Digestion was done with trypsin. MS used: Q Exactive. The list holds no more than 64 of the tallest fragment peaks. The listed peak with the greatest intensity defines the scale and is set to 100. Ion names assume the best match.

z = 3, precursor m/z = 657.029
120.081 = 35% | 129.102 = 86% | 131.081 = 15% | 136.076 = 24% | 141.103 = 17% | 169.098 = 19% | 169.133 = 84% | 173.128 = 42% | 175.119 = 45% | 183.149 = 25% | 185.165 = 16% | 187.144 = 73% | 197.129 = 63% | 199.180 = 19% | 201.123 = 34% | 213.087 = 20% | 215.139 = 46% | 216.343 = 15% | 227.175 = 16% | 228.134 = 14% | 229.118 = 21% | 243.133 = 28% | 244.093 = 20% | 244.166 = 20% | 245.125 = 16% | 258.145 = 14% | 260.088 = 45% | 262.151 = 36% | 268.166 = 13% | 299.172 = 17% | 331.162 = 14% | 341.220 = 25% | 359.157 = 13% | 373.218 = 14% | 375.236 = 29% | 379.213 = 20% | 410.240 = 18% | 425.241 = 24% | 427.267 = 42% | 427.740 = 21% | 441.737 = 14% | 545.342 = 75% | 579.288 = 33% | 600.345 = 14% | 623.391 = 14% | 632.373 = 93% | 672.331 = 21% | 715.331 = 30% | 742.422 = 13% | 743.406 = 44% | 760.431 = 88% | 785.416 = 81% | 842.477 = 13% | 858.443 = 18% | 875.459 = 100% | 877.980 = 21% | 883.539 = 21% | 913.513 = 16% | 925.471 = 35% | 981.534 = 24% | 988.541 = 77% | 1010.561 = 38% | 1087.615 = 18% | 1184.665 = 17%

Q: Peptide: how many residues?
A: The peptide has 19 residues.

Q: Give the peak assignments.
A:
* 875.459 = y8
* 632.373 = y6
* 760.431 = y7
* 169.133 = internal-PV-28
* 785.416 = b8
* 988.541 = y9
* 545.342 = y5
* 197.129 = internal-PV
* 260.088 = b3
* 175.119 = y1
* 743.406 = y7-17
* 173.128 = internal-IS-28
* 427.267 = internal-KQGL
* 262.151 = y2
* 201.123 = internal-IS
* 375.236 = y3
* 425.241 = internal-PVLD
* 981.534 = b10
* 672.331 = b7
* 229.118 = internal-LD
* 244.093 = internal-DQ
* 199.180 = internal-LI-28
* 1087.615 = y10
* 1184.665 = y11
* 299.172 = internal-QGL
* 227.175 = internal-LI
* 245.125 = y2-17
* 441.737 = b9^2+
* 331.162 = a4
* 258.145 = internal-SGL
* 268.166 = internal-GLP
* 742.422 = y7-18
* 359.157 = b4

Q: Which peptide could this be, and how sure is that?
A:
- SGDVKQGLPVLDQSGLISR | 99%

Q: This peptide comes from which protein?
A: Translation initiation factor 5A-like N-terminal domain-containing protein (AA0117_g4988, A0A4Q4NIL3, Alternaria alternata), residues 607 to 625 (other genes whose proteins hold it: 1).

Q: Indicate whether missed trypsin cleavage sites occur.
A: Missed cleavage count: 1; located after K5.

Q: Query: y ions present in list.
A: y1, y2, y3, y5, y6, y7, y8, y9, y10 and y11.

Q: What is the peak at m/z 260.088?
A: The signal at m/z 260.088 is annotated b3: the first 3 residues (SGD), charge 1+.